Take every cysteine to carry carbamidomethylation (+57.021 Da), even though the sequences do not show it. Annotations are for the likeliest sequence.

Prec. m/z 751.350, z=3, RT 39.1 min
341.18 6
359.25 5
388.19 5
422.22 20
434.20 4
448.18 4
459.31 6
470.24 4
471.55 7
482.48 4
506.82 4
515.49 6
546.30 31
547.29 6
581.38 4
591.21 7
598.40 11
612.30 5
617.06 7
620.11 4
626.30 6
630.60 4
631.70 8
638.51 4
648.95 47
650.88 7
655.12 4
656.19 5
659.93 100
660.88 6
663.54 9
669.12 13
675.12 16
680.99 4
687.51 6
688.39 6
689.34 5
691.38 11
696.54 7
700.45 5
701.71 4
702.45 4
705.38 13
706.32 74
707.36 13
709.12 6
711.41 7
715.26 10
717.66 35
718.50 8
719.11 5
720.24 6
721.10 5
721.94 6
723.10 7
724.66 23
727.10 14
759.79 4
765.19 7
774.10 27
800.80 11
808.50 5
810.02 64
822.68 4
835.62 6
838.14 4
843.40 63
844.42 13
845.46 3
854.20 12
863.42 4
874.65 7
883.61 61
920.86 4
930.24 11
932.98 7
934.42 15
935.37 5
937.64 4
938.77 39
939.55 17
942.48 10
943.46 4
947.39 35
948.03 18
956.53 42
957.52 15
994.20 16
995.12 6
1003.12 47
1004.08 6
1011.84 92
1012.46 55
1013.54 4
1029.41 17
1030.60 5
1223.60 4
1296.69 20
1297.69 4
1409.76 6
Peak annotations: y19 2+ (1011.84), y7 (706.32), y16 2+ (810.02), y8 (843.40), y17 2+ (883.61), y13 2+ (648.95), b8 (956.53), y14 2+ or y20 3+ (717.66), y18 2+ (947.39), y6 (546.30), b14 2+ (774.10), y13 (1296.69), y8 2+ (422.22), y10 (1029.41), y19 3+ (675.12), b8 isotope (957.52), y8 isotope (844.42), y7 isotope (707.36), b13 2+ (705.38), b15 2+ (854.20), b6 (691.38), y9 (942.48), b17 2+ (932.98), y5 (459.31), y6 isotope (547.29), b3-H2O (341.18), b13 (1409.76), y10 isotope (1030.60), b3 (359.25), y4 (388.19), y13 isotope (1297.69), b11 (1223.60), y9 isotope (943.46), b4-NH3 (470.24)
Assignment: TKEQFGQDGPISVHCSAGVGR + a sodium ion in place of a proton (+21.982 Da) (site open)
Certainty: 90%

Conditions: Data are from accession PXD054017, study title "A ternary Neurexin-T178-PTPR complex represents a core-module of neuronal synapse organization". Species in the dataset: Mus musculus and Rattus norvegicus. Sample conditions: material: brain membrane fraction; treatment: affinity purification with anti-PTPRS; method: Orbitrap Elite, CID top10. enzyme=trypsin. Fragmentation was carried out by CID. Fragments were measured at unit resolution, so match them within 0.5 m/z.